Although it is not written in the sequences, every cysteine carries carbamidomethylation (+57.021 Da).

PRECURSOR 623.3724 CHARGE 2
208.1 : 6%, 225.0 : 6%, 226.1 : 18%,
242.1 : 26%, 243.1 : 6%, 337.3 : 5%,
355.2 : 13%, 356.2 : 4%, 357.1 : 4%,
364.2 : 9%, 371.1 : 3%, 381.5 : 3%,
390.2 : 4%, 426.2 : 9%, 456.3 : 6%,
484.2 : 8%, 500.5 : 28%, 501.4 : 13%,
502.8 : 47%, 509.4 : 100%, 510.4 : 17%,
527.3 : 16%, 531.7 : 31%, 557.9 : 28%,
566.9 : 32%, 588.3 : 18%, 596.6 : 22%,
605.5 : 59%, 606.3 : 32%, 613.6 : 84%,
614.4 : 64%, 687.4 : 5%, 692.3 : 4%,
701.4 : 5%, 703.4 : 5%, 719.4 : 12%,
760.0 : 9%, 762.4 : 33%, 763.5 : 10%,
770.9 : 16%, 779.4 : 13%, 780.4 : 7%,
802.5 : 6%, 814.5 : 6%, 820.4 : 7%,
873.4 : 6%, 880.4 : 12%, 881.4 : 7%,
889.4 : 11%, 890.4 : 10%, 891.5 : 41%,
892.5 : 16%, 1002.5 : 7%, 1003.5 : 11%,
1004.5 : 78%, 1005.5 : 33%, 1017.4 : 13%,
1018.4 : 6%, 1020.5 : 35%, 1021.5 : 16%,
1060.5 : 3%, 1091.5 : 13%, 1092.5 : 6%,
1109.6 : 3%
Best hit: LQLEK(+8)VTAEAK(+8)
Probability correct: 99%
Formula: C42[13C]12H96N10[15N]4O18
Error: -0.7 ppm
Intensity explained: 46%
Bond coverage: 8 of 10
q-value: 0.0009
Order not fixed by the main ion series: K5-V6, A8-E9
Fragment matches:
208.1 : 6% <y2-18>, 225.0 : 6% <b2-17>, 226.1 : 18% <y2>,
242.1 : 26% <b2>, 243.1 : 6% <?>, 337.3 : 5% <?>,
355.2 : 13% <y3 or b3>, 356.2 : 4% <?>, 357.1 : 4% <?>,
364.2 : 9% <?>, 371.1 : 3% <?>, 381.5 : 3% <?>,
390.2 : 4% <?>, 426.2 : 9% <y4>, 456.3 : 6% <a4>,
484.2 : 8% <b4>, 500.5 : 28% <?>, 501.4 : 13% <?>,
502.8 : 47% <y9^2+>, 509.4 : 100% <?>, 510.4 : 17% <?>,
527.3 : 16% <y5>, 531.7 : 31% <?>, 557.9 : 28% <y10-18^2+>,
566.9 : 32% <y10^2+>, 588.3 : 18% <?>, 596.6 : 22% <?>,
605.5 : 59% <?>, 606.3 : 32% <?>, 613.6 : 84% <?>,
614.4 : 64% <?>, 687.4 : 5% <?>, 692.3 : 4% <?>,
701.4 : 5% <b6-18>, 703.4 : 5% <?>, 719.4 : 12% <b6>,
760.0 : 9% <?>, 762.4 : 33% <y7>, 763.5 : 10% <y7 iso1>,
770.9 : 16% <?>, 779.4 : 13% <?>, 780.4 : 7% <?>,
802.5 : 6% <b7-18>, 814.5 : 6% <?>, 820.4 : 7% <b7>,
873.4 : 6% <?>, 880.4 : 12% <?>, 881.4 : 7% <?>,
889.4 : 11% <?>, 890.4 : 10% <?>, 891.5 : 41% <y8>,
892.5 : 16% <y8 iso1>, 1002.5 : 7% <b9-18>, 1003.5 : 11% <b9-17>,
1004.5 : 78% <y9>, 1005.5 : 33% <y9 iso1>, 1017.4 : 13% <?>,
1018.4 : 6% <?>, 1020.5 : 35% <b9>, 1021.5 : 16% <b9 iso1>,
1060.5 : 3% <?>, 1091.5 : 13% <b10>, 1092.5 : 6% <b10 iso1>,
1109.6 : 3% <?>

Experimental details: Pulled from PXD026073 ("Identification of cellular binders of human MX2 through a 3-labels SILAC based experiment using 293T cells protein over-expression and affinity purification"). Taxonomy: Homo sapiens. Sample details: strain: 293T; material: cell lysate; extract: streptavidin affinity purification. The proteins underwent trypsin digestion. Instrument | LTQ Orbitrap Velos. The fragment scans are low resolution (about ±0.5 m/z).